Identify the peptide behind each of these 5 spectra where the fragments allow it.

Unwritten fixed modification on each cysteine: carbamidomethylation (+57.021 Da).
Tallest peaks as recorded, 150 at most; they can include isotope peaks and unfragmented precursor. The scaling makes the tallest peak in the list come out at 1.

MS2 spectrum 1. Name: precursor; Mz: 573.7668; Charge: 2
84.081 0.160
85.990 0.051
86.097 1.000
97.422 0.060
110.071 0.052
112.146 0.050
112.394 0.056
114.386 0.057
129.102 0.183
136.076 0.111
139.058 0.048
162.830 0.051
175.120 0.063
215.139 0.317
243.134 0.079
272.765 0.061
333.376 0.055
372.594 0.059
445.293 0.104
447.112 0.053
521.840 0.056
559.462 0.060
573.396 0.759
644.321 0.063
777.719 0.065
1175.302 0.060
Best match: IEEMGPEWR
Confidence: 45%
Close rivals: none of these 55%
Observed mass: 1145.519 Da
Identified fragments:
86.097  imm L/I
175.120  y1
215.139  a2
243.134  b2
644.321  y5

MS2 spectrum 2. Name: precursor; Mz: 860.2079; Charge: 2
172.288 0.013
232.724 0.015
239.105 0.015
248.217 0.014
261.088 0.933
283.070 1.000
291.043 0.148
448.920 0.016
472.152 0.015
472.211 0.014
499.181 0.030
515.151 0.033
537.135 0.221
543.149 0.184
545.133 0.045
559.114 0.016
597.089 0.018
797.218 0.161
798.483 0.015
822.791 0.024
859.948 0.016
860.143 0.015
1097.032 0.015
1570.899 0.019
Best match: unidentified
Observed mass: 1718.401 Da

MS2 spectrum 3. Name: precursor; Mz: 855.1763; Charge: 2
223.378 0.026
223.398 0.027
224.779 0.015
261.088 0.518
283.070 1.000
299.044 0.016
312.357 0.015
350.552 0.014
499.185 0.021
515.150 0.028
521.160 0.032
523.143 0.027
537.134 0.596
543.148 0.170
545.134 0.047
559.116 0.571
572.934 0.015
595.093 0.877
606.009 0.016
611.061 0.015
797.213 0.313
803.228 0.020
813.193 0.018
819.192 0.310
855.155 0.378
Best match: no reliable match
Observed mass: 1708.338 Da

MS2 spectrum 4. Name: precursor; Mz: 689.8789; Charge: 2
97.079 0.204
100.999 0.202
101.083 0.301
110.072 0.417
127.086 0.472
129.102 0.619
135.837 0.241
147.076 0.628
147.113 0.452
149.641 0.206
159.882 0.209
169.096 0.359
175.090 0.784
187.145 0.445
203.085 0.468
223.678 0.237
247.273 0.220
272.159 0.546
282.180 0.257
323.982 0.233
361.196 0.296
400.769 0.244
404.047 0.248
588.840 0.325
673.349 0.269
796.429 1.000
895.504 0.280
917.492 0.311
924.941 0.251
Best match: AMPALVHEAQALK
Confidence: 85%
Close rivals: none of these 15%
Monoisotopic mass: 1377.7439 Da; Share of listed intensity explained: 43%; Observed mass: 1377.743 Da; Order taken from the database: A1-M2, P3-L5, H7-L12
Identified fragments:
110.072  imm H
129.102  y1-H2O
147.113  y1
175.090  a2
203.085  b2
282.180  int PAL
588.840  y11^2
796.429  y7
895.504  y8

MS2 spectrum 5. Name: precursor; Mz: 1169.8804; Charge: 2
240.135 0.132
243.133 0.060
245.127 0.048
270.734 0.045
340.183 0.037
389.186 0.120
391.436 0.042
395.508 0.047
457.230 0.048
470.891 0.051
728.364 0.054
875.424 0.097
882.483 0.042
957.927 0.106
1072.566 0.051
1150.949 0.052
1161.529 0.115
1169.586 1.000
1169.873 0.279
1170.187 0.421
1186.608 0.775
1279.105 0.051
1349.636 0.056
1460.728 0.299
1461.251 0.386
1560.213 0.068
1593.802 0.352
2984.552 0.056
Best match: unidentified
Observed mass: 2337.746 Da

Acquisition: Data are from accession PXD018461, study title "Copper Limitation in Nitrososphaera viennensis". Organism(s): Nitrososphaera viennensis EN76. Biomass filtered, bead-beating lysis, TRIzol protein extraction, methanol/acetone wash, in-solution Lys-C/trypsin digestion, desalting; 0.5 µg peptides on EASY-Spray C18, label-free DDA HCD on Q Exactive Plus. The protein sample was treated with trypsin for digestion. Spectrometer: Q Exactive Plus. Charge deconvolution was applied to those fragments whose charge was readable.